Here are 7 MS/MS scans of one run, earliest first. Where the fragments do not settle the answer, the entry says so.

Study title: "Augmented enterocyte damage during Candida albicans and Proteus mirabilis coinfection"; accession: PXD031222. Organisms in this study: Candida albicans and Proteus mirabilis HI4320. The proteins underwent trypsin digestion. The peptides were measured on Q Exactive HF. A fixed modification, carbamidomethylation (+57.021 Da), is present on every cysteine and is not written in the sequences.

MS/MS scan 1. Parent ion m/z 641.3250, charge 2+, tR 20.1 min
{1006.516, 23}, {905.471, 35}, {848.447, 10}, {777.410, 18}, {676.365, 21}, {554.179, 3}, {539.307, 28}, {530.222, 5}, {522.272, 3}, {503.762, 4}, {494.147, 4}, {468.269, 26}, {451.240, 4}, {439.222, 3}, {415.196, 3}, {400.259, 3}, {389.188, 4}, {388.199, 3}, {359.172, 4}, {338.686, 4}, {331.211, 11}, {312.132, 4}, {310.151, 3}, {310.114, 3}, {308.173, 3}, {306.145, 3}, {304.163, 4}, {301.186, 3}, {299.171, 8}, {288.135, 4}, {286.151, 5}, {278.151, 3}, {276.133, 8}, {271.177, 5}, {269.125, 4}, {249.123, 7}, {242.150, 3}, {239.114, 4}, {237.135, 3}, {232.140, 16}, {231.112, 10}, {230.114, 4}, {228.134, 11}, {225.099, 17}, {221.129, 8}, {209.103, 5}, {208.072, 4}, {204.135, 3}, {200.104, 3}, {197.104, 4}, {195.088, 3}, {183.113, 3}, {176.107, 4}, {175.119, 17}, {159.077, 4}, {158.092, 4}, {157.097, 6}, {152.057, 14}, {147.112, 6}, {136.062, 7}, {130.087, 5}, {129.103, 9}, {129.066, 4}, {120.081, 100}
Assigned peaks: 120.081 [imm(F)], 905.471 [y9], 539.307 [y5], 468.269 [y4], 1006.516 [y10], 676.365 [y6], 777.410 [y7], 175.119 [y1], 232.140 [y2], 331.211 [y3], 848.447 [y8], 231.112 [internal-FT-H2O], 129.103 [internal-VG-CO], 276.133 [b3], 221.129 [internal-FT-CO], 249.123 [internal-FT], 157.097 [internal-VG], 209.103 [internal-HA], 230.114 [internal-TGA], 158.092 [y1-NH3], 359.172 [b4-H2O], 159.077 [internal-TG], 239.114 [internal-TH], 129.066 [b2], 338.686 [y6(2+)], 503.762 [y10(2+)], 288.135 [internal-FTG-H2O], 451.240 [y4-NH3], 237.135 [internal-HV], 308.173 [internal-AHV], 310.151 [internal-ATH], 306.145 [internal-FTG], 522.272 [y5-NH3]
Top candidate: GAFTGATHAHVGR
Estimated probability: 0.99
Competing matches: -
Modifications: none; Molecular formula: C55H84N20O16; Theoretical neutral mass: 1280.6374 Da; Intensity explained: 73%; Species: Proteus mirabilis

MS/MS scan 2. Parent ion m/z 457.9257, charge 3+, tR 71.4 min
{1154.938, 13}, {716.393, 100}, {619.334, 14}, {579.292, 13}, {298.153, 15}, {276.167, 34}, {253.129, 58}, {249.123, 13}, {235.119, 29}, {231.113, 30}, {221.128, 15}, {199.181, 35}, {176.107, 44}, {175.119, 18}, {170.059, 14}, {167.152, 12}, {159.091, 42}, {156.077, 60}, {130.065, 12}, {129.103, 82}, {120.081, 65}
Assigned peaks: 716.393 [y6], 159.091 [imm(W)], 199.181 [a2], 276.167 [y2], 175.119 [y1], 619.334 [y5]
Top candidate: LLDWKPTIETR
Estimated probability: 0.45
Competing matches: ILDWKPTIETR, probability 0.45
I/L variants: identical fragment masses.

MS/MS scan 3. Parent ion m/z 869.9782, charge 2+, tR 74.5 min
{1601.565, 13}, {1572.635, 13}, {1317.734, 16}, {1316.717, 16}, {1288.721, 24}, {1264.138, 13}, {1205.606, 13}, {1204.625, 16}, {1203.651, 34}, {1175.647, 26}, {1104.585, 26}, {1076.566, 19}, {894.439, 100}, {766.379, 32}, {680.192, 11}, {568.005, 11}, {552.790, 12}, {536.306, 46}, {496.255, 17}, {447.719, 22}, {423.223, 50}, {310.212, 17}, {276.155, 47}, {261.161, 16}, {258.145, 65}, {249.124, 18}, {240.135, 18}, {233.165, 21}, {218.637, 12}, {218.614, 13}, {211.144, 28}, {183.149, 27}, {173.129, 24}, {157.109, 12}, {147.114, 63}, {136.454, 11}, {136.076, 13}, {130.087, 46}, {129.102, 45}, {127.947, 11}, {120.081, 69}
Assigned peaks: 894.439 [b7], 120.081 [imm(F)], 258.145 [y2-H2O], 147.114 [y1], 423.223 [y3], 276.155 [y2], 536.306 [y4], 130.087 [y1-NH3], 129.102 [y1-H2O], 1203.651 [b10], 766.379 [b6], 211.144 [internal-PL], 183.149 [internal-PL-CO], 1175.647 [a10], 1104.585 [b9], 447.719 [b7(2+)], 233.165 [internal-LF-CO], 496.255 [b8(2+)], 310.212 [internal-PLV], 261.161 [internal-LF], 1316.717 [b11], 552.790 [b9(2+)]
Top candidate: RHELTEQPLVLFEK
Estimated probability: 0.99
Competing matches: -
Modifications: none; Molecular formula: C79H127N21O23; Theoretical neutral mass: 1737.9414 Da; Intensity explained: 75%; Species: Proteus mirabilis

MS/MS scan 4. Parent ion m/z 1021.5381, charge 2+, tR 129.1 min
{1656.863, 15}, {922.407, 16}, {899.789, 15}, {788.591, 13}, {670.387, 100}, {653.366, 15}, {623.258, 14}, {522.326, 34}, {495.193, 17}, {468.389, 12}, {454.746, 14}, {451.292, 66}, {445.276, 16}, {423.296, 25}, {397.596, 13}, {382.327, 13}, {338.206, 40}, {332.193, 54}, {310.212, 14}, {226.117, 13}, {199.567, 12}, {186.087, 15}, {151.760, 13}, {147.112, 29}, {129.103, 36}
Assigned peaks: 670.387 [y7], 451.292 [b4], 332.193 [y3], 338.206 [b3], 129.103 [y1-H2O], 522.326 [b5], 147.112 [y1], 423.296 [a4], 445.276 [y4], 653.366 [y7-NH3], 186.087 [internal-GQ], 310.212 [a3], 226.117 [internal-PGA]
Top candidate: [-17.0265]-QIIIAIDAGHGGQDPGAIGQK
Estimated probability: 0.90
Competing matches: -
Modifications: cyclisation to pyroglutamate on the N-terminus; Molecular formula: C89H144N26O29; Theoretical neutral mass: 2041.0593 Da; Intensity explained: 73%; Species: Proteus mirabilis

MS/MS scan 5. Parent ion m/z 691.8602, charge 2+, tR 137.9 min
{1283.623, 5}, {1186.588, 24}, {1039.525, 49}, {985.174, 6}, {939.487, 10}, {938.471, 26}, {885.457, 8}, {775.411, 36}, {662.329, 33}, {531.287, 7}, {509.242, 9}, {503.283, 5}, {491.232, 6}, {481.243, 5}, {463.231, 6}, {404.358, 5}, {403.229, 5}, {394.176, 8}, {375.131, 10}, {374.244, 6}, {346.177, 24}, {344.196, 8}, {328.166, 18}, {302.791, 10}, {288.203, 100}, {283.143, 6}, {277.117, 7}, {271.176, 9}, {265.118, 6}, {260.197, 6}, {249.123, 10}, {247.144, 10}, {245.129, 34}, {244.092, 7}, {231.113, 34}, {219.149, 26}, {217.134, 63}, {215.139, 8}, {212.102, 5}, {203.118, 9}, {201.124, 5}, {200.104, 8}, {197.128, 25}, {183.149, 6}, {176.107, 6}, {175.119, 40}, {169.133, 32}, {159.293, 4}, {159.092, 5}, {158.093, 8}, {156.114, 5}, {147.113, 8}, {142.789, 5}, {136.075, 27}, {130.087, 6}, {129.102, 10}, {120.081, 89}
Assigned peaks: 288.203 [y2], 120.081 [imm(F)], 217.134 [internal-PF-CO], 1039.525 [y8], 175.119 [y1], 775.411 [y6], 245.129 [internal-PF], 231.113 [internal-FT-H2O], 662.329 [y5], 169.133 [a2], 136.075 [imm(Y)], 938.471 [y7], 197.128 [b2], 346.177 [internal-PFT], 1186.588 [y9], 328.166 [internal-PFT-H2O], 249.123 [internal-FT], 375.131 [internal-MQD], 509.242 [internal-PFTY], 271.176 [y2-NH3], 158.093 [y1-NH3], 344.196 [b3], 531.287 [y4], 244.092 [internal-QD], 265.118 [internal-TY], 403.229 [y3]
Top candidate: VPFTYIMQDIR
Estimated probability: 0.99
Competing matches: -
Modifications: none; Molecular formula: C64H99N15O17S; Theoretical neutral mass: 1381.7064 Da; Intensity explained: 77%; Species: Proteus mirabilis

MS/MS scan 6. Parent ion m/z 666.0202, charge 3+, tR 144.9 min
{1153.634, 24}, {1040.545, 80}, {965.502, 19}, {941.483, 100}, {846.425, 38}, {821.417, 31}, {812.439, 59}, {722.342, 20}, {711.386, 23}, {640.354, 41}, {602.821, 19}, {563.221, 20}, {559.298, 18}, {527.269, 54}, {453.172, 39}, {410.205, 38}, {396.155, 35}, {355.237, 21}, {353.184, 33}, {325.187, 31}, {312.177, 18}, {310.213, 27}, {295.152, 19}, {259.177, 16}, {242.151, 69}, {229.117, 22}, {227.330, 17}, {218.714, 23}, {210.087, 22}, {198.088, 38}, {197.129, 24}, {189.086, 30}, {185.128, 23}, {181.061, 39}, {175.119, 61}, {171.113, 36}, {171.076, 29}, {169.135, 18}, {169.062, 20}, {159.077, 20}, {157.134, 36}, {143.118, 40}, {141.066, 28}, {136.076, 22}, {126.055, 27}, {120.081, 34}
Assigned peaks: 941.483 [y8], 1040.545 [y9], 242.151 [internal-GLA], 175.119 [y1], 812.439 [y7], 527.269 [y4], 640.354 [y5], 189.086 [a2], 1153.634 [y10], 711.386 [y6], 355.237 [internal-LGLA], 295.152 [y2-NH3], 312.177 [y2]
Top candidate: ESGGTGLGLAIVETAISQHR
Estimated probability: 0.90
Competing matches: -
Modifications: none; Molecular formula: C84H142N26O30; Theoretical neutral mass: 1995.0385 Da; Intensity explained: 40%; Species: Proteus mirabilis

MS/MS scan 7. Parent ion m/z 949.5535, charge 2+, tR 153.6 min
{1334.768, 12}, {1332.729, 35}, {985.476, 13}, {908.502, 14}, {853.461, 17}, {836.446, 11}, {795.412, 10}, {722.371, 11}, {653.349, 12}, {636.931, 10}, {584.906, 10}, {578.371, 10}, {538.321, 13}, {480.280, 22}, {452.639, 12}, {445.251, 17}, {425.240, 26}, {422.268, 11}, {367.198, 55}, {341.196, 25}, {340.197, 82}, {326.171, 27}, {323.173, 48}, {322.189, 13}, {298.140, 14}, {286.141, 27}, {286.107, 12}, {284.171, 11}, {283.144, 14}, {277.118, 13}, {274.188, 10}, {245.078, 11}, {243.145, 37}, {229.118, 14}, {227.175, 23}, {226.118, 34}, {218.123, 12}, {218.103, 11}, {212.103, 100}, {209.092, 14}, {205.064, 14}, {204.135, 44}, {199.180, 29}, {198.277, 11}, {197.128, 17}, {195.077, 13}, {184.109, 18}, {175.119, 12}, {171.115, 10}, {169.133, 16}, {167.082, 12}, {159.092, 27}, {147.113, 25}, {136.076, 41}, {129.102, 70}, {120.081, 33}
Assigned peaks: 340.197 [internal-PNK], 129.102 [y1-H2O], 367.198 [y3], 204.135 [y2], 136.076 [imm(Y)], 1332.729 [y12], 199.180 [a2], 326.171 [internal-PVE], 425.240 [internal-PVEV], 147.113 [y1], 227.175 [b2], 480.280 [y4], 908.502 [y8], 538.321 [internal-PVEVI], 653.349 [internal-PVEVID], 795.412 [y7]
Top candidate: LLPNKPVEVIDSLLYGK
Estimated probability: 0.99
Competing matches: -
Modifications: none; Molecular formula: C89H148N20O25; Theoretical neutral mass: 1897.0925 Da; Intensity explained: 42%; Species: Proteus mirabilis